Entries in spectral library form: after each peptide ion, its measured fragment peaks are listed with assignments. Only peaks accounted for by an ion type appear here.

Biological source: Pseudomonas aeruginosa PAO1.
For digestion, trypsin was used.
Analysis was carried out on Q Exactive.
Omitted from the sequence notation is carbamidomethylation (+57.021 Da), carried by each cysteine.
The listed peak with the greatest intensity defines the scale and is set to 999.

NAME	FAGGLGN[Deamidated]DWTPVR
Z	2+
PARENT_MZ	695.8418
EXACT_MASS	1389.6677
peak_mz	int	label
120.081	872	immonium F
175.119	428	y1
191.118	460	a2
219.113	308	b2
276.134	67	b3
333.157	152	b4
371.239	386	y3
472.289	164	y4
658.369	420	y5
773.401	243	y6
888.419	282	y7
945.443	999	y8
1058.532	166	y9
1115.547	72	y10
1172.568	443	y11
Estimated probability: 0.99